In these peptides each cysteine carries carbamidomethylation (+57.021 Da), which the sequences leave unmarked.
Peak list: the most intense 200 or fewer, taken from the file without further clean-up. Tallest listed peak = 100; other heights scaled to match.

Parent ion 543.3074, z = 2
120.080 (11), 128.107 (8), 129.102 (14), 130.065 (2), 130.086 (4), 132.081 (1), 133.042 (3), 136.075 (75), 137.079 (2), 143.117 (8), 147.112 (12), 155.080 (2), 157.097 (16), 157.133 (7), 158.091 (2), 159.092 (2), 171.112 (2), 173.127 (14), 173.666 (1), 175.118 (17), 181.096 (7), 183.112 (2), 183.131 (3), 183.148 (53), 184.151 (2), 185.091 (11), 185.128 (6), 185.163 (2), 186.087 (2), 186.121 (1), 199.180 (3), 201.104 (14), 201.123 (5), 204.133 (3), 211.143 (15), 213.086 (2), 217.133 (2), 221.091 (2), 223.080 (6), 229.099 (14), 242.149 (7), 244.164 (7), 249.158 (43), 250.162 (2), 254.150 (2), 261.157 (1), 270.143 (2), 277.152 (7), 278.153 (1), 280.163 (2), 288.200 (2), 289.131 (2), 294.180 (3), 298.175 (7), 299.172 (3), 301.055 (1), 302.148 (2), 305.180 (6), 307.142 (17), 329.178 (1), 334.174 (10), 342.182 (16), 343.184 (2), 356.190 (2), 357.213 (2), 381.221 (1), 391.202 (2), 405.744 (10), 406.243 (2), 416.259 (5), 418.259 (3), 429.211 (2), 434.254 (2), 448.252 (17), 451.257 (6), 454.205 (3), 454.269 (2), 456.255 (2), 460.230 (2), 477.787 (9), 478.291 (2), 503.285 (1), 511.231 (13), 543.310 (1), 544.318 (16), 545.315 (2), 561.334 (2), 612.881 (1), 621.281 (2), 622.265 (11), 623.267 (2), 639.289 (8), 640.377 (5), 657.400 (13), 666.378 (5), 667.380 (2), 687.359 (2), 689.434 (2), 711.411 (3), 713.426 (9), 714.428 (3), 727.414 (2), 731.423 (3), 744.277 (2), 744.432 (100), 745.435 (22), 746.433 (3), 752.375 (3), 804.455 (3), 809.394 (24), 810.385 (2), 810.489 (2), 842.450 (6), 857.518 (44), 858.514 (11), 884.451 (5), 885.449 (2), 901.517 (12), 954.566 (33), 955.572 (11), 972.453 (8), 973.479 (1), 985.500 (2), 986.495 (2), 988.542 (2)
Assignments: y1 175.118, y2 288.200, y3 416.259, y5 657.400, y6 744.432, y7 857.518, y8 954.566, y8++ 477.787, b2 229.099, b3 342.182, b4 429.211, y1-NH3 158.091, y5-NH3 640.377, a2 201.104, precursor++ 543.310, int(PIS-H2O) 280.163, int(PIS) 298.175, int(SLQ) 329.178, b3 isotope 343.184, y8++ isotope 478.291, y6 isotope 745.435, y6 2nd isotope 746.433, y7 isotope 858.514, y8 isotope 955.572
Possible identities:
#1 MPISLQQIR - firm
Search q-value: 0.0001 | Source protein: Protein polybromo-1 (Pbrm1, Q8BSQ9) | Residues: 426-434 | Taxon: Mus musculus | Precursor neutral mass: 1084.600 Da
Probable co-eluting peptide: LYGIQGFCK (2+), giving y1 147.112, b2 277.152, y2 307.142, b3 334.174, y3 454.205, y4 511.231, y5 639.289, y6 752.375, y7 809.394, y8 972.453

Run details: The biological material was derived from Mus musculus. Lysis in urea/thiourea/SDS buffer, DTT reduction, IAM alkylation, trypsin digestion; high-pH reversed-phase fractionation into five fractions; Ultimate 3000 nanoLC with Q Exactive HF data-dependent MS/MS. The sample: material: male germ cells; fraction: fraction 5. Digestion: trypsin. Spectra were recorded on Q Exactive HF using HCD fragmentation.